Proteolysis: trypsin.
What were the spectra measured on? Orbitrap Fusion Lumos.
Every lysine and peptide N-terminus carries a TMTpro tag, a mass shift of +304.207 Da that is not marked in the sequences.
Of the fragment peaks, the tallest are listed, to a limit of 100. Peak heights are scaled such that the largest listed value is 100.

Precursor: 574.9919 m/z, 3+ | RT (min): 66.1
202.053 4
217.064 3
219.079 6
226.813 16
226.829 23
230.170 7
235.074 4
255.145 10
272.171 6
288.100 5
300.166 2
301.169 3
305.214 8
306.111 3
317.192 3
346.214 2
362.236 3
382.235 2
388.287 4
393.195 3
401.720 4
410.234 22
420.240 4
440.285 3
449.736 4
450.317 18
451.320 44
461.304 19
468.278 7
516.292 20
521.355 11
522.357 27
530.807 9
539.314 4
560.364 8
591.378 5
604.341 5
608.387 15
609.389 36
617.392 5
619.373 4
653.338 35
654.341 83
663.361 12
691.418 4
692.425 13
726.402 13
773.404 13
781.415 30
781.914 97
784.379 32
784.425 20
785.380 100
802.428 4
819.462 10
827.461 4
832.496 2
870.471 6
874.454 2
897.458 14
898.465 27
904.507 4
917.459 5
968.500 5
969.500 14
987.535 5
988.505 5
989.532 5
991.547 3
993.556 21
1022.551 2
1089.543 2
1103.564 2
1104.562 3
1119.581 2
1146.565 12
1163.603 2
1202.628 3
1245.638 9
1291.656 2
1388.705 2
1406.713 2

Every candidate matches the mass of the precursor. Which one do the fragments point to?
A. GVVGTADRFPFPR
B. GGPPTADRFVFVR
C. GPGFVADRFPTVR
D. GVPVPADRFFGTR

A: GVVGTADRFPFPR. Matching b and y ions: 13 for A, 2 for B, 3 for C and 5 for D.

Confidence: 99%
Peak annotations: 272.171 y2, 516.292 y4, 663.361 y5, 819.462 y6, 410.234 y6(2+), 1163.603 y10, 362.236 b1, 461.304 b2, 617.392 b4, 904.507 b7, 530.807 b8(2+), 604.341 b9(2+), 726.402 b11(2+), 255.145 y2-17, 802.428 y6-17, 401.720 y6-17(2+), 917.459 y7-17, 988.505 y8-17, 1089.543 y9-17, 1146.565 y10-17, 1245.638 y11-17, 305.214 cleaved tag
Further peaks fit a co-eluting peptide: YADMLAM[+15.9949]SAK, charge 3, m/z 575.65; its peaks: 451.320 y1, 522.357 y2, 539.314 b2, 609.389 y3, 654.341 b3, 785.380 b4, 827.461 y5, 898.465 b5, 969.500 b6